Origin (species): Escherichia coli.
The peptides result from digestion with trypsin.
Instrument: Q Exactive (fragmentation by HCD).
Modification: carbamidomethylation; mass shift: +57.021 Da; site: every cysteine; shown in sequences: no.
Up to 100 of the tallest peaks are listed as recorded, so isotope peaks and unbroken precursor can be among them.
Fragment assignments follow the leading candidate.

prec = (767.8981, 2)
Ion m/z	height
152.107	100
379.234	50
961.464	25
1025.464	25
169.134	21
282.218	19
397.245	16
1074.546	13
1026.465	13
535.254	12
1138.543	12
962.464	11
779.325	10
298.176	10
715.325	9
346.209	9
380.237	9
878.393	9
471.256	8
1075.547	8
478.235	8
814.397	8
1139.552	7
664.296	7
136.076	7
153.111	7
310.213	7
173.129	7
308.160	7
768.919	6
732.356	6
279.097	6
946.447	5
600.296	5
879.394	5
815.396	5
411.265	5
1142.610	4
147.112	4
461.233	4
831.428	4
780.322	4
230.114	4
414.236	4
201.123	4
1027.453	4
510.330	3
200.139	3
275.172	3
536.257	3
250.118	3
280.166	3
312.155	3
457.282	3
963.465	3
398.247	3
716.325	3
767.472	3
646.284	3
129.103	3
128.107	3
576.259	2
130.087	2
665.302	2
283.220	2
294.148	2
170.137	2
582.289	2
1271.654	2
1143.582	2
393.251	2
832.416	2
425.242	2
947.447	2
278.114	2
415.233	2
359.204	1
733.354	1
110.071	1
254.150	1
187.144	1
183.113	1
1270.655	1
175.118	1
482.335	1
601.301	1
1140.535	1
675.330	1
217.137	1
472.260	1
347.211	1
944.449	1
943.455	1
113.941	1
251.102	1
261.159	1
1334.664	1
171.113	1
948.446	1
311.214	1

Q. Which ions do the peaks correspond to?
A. 147.112 is y1, 294.148 is y2, 478.235 is y4, 535.254 is y5, 664.296 is y6, 779.325 is y7, 878.393 is y8, 1025.464 is y9, 1138.543 is y10, 1334.664 is y11, 201.123 is b2, 397.245 is b3, 510.330 is b4, 129.103 is y1-H2O, 130.087 is y1-NH3, 414.236 is y4-CH4SO, 471.256 is y5-CH4SO, 600.296 is y6-CH4SO, 646.284 is y6-H2O, 715.325 is y7-CH4SO, 814.397 is y8-CH4SO, 961.464 is y9-CH4SO, 1074.546 is y10-CH4SO, 183.113 is b2-H2O, 379.234 is b3-H2O, 173.129 is a2, 482.335 is a4, 457.282 is int. K(cr)IF, 380.237 is b3-H2O 13C, 398.247 is b3 13C, 472.260 is y5-CH4SO 13C, 536.257 is y5 13C, 601.301 is y6-CH4SO 13C, 665.302 is y6 13C, 716.325 is y7-CH4SO 13C, 780.322 is y7 13C, 815.396 is y8-CH4SO 13C, 879.394 is y8 13C, 962.464 is y9-CH4SO 13C, 963.465 is y9-CH4SO 13C2, 1026.465 is y9 13C, 1075.547 is y10-CH4SO 13C, 1139.552 is y10 13C

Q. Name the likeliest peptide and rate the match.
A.
  VTK(cr)IFVDEGPSM(ox)K, high, 99%

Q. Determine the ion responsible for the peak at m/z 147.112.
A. Peak at m/z 147.112, assigned y1: the last residue (K), charge 1+.

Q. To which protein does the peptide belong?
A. Large ribosomal subunit protein uL22 (rplV, P61177), residues 71 to 83.

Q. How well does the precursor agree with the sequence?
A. Against the calculated m/z of 767.8947, the error is +4.4 ppm.